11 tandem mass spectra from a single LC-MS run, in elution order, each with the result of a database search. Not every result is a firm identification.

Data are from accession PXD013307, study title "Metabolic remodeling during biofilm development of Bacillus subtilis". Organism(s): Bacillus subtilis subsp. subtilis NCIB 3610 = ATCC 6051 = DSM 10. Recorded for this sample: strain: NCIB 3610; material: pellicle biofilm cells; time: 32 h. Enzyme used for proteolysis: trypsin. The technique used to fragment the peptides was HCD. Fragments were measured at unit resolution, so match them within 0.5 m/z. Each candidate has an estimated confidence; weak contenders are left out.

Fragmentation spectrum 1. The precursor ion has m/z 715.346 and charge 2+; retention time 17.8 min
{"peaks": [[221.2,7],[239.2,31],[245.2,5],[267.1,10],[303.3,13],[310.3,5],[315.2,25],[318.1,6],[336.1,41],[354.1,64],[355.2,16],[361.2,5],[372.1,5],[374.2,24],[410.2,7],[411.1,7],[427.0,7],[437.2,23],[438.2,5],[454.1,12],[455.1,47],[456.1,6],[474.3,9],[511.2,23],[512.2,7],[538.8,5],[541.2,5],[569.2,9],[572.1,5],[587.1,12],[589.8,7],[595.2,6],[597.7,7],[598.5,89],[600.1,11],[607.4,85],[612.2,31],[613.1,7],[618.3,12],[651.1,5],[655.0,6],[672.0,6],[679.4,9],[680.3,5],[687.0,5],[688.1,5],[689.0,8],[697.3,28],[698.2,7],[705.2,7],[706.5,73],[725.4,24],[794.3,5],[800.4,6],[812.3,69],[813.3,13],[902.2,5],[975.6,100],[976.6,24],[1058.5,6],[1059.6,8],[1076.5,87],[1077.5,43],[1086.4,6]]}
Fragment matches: 303.3 = y2, 374.2 = y3, 511.2 = y4, 612.2 = y5, 725.4 = y6, 812.3 = y7, 975.6 = y8, 1076.5 = y9, 538.8 = y9^2, 607.4 = y10^2, 672.0 = y11^2, 354.1 = b3, 455.1 = b4, 618.3 = b5, 705.2 = b6, 595.2 = y5-17, 794.3 = y7-18, 1058.5 = y9-18, 1059.6 = y9-17, 336.1 = b3-18, 437.2 = b4-18, 600.1 = b5-18, 800.4 = b7-18, 427.0 = a4, 706.5 = prec-18^2, 355.2 = b3 isotope, 438.2 = b4-18 isotope, 456.1 = b4 isotope, 512.2 = y4 isotope, 613.1 = y5 isotope, 813.3 = y7 isotope, 976.6 = y8 isotope, 1077.5 = y9 isotope
Putative peptide: SEHTYSLTHAQR (0.99)
Precursor neutral mass: 1428.677 Da

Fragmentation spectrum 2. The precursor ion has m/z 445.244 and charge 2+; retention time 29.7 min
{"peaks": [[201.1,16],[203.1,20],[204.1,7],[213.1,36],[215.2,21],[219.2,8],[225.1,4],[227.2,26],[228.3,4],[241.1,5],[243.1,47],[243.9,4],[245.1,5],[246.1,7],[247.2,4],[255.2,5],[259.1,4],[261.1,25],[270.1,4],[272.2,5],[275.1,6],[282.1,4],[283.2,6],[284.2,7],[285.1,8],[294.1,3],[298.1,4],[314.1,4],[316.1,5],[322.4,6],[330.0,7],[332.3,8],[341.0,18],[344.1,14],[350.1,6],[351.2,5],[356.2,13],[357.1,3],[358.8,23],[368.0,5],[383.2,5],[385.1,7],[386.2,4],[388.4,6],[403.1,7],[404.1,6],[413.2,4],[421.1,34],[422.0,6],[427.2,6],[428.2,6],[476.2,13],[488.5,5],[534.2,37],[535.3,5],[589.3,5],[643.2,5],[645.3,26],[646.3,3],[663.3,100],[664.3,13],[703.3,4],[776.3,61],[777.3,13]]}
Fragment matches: 204.1 = y2, 261.1 = y3, 421.1 = y4, 534.2 = y5, 663.3 = y6, 776.3 = y7, 227.2 = b2, 356.2 = b3, 243.1 = y3-18, 645.3 = y6-18, 357.1 = b3 isotope, 422.0 = y4 isotope, 535.3 = y5 isotope, 664.3 = y6 isotope, 777.3 = y7 isotope
Putative peptide: ILELC[+57.0215]GGK (0.95)
Precursor neutral mass: 888.473 Da

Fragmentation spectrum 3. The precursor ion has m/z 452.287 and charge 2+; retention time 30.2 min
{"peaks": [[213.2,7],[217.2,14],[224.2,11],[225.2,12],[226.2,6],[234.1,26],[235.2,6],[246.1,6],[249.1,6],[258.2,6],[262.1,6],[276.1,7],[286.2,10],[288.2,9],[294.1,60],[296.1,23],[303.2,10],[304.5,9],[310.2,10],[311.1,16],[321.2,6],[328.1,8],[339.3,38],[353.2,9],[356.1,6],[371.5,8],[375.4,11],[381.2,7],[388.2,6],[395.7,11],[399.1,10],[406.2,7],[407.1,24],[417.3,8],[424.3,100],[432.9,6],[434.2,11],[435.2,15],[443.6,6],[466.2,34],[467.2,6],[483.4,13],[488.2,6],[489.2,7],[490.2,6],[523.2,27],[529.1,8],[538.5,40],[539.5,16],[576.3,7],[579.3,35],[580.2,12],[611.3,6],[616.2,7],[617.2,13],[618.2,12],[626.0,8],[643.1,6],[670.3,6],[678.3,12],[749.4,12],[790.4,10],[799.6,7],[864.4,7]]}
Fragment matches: none
Putative peptide: unassigned
Precursor neutral mass: 902.559 Da

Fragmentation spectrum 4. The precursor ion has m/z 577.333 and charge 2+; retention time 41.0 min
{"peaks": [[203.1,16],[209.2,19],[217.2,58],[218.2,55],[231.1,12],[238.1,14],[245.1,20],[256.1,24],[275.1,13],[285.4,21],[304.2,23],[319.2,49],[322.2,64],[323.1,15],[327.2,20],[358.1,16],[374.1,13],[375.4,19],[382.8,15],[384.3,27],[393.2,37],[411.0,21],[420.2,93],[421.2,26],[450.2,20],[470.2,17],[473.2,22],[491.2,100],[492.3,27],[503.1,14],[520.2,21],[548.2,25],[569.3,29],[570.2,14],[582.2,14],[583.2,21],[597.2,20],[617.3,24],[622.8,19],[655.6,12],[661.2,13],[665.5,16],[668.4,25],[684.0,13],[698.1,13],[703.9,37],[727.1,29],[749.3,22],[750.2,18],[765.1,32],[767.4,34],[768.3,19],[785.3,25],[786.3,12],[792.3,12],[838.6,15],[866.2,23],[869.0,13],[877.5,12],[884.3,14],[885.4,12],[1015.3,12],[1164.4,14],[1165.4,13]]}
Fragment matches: none
Putative peptide: unknown
Precursor neutral mass: 1152.651 Da

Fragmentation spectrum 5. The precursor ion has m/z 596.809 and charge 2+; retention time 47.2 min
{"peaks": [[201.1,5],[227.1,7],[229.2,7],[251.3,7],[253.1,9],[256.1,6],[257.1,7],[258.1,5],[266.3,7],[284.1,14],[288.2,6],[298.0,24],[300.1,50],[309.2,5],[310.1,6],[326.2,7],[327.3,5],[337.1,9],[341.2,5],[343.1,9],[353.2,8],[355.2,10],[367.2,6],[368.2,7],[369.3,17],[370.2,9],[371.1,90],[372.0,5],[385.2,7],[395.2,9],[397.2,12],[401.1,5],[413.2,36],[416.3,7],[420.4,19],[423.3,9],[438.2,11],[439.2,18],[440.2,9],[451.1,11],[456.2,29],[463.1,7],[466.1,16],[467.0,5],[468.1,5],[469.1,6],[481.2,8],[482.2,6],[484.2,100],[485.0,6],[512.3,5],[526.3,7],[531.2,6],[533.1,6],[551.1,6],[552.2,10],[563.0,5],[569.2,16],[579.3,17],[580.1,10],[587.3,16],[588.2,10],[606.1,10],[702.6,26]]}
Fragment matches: 288.2 = y2, 401.1 = y3, 587.3 = y4, 420.4 = y6^2, 606.1 = b5, 337.1 = b3-17, 326.2 = a3
Putative peptide: [-17.0265]-QELHDWLIR (0.65)
Precursor neutral mass: 1191.603 Da

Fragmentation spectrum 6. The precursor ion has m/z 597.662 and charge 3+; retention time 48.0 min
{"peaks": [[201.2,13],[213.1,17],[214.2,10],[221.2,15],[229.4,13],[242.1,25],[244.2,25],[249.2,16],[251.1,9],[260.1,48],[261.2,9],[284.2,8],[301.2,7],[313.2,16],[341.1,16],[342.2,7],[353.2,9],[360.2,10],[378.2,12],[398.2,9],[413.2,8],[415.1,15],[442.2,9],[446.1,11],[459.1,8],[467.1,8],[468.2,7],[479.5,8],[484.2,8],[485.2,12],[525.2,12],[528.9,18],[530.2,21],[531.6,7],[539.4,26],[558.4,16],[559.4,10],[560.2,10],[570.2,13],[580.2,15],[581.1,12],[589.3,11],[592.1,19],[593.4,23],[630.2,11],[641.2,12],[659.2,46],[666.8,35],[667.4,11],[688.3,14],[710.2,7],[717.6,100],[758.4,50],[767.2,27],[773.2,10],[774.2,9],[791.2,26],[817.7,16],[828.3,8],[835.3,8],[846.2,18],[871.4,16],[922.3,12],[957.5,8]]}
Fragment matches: none
Putative peptide: unknown
Precursor neutral mass: 1789.964 Da

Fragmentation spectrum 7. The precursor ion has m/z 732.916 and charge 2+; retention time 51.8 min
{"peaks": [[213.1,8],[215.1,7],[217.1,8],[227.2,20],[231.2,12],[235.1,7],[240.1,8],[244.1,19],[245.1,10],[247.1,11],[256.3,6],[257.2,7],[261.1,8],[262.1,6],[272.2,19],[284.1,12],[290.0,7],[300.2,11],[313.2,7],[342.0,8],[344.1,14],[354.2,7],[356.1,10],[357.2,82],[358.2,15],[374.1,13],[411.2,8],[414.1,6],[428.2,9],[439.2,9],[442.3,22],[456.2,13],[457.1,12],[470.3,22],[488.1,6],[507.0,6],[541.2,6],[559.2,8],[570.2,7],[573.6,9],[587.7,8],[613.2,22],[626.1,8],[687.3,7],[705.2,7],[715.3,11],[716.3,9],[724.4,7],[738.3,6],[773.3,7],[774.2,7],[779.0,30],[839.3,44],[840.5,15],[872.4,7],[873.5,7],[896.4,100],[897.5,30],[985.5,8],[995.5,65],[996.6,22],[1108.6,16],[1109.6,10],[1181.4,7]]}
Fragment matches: 839.3 = y7, 896.4 = y8, 995.5 = y9, 1108.6 = y10, 357.2 = b3, 470.3 = b4, 442.3 = a4, 358.2 = b3 isotope, 840.5 = y7 isotope, 897.5 = y8 isotope, 996.6 = y9 isotope, 1109.6 = y10 isotope
Putative peptide: IGWIVGPEPVIER (0.80)
Precursor neutral mass: 1463.817 Da

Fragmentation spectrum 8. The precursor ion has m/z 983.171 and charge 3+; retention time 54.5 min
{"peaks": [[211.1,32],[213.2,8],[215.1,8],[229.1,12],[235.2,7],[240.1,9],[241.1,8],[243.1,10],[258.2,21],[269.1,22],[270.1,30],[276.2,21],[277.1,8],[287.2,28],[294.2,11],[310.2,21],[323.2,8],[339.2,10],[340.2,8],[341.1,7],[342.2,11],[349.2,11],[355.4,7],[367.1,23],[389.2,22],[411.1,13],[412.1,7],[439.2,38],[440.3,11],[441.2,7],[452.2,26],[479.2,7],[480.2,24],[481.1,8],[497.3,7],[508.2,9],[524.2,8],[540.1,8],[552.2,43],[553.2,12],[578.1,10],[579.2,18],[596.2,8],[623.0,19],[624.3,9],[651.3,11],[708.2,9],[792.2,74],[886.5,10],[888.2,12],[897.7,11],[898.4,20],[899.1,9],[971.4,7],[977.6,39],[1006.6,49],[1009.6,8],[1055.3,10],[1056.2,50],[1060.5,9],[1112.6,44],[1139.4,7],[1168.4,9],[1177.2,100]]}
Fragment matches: 276.2 = y2, 389.2 = y3, 552.2 = y4, 792.2 = y13^2, 898.4 = y15^2, 1055.3 = y18^2, 287.2 = b3, 497.3 = b5, 596.2 = b6, 258.2 = y2-18, 269.1 = b3-18, 270.1 = b3-17, 367.1 = b4-17, 479.2 = b5-18, 480.2 = b5-17, 977.6 = prec-18^3, 481.1 = b5-17 isotope, 553.2 = y4 isotope
Putative peptide: QGTPLVEIVSEPDIRTPEEAYAYLEK (0.90)
Precursor neutral mass: 2946.491 Da

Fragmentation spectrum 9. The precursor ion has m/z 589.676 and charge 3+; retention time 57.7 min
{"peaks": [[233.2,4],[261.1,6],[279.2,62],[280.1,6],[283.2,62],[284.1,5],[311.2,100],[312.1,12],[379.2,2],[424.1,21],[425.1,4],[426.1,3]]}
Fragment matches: none
Putative peptide: unidentified
Precursor neutral mass: 1766.006 Da

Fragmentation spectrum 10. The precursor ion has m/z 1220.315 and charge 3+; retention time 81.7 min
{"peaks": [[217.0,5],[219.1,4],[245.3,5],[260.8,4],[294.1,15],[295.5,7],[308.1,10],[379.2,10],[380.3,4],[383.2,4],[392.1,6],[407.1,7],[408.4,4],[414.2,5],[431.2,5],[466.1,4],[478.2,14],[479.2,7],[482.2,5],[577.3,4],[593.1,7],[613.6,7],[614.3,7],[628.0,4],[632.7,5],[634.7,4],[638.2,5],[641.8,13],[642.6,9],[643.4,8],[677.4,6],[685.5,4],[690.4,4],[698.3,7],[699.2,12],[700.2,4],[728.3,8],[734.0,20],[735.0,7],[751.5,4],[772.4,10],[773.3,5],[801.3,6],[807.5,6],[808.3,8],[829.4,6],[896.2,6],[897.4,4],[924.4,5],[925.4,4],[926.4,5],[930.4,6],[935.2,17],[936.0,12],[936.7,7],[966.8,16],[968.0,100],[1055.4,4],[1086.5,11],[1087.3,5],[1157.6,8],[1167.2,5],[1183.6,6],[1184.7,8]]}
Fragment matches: 294.1 = y2, 407.1 = y3, 478.2 = y4, 577.3 = y5, 924.4 = y8, 966.8 = y18^2, 431.2 = b4, 801.3 = b7, 1183.6 = b11, 641.8 = b12^2, 734.0 = b14^2
Putative peptide: ELGMLTRPLGDVIAFLPPLASTAEELSEMVAIM[+15.9949]K (0.90)
Precursor neutral mass: 3657.923 Da

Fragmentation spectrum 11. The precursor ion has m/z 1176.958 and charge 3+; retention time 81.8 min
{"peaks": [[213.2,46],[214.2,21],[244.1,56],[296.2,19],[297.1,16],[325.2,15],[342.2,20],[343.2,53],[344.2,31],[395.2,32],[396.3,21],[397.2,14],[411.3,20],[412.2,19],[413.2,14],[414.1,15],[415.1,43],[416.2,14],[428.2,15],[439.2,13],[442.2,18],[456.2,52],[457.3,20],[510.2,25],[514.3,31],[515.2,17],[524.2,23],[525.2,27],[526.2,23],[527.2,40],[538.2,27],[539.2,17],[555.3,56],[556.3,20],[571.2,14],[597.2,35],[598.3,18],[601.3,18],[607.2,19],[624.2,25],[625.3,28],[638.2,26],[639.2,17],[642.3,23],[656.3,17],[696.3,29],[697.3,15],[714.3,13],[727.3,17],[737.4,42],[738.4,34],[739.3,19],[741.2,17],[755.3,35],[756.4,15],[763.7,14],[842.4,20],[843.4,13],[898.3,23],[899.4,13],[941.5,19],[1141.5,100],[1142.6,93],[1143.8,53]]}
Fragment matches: 244.1 = y2, 741.2 = y7, 1141.5 = y11, 571.2 = y11^2, 696.3 = y13^2, 213.2 = b2, 342.2 = b3, 456.2 = b4, 555.3 = b5, 642.3 = b6, 755.3 = b7, 439.2 = b4-17, 538.2 = b5-17, 625.3 = b6-17, 737.4 = b7-18, 428.2 = y4-18 or a4, 457.3 = b4 isotope, 556.3 = b5 isotope, 756.4 = b7 isotope
Putative peptide: LVENVSLPVFAVSLGAVESILSYPATMSHAAMPK (0.90)
Precursor neutral mass: 3527.852 Da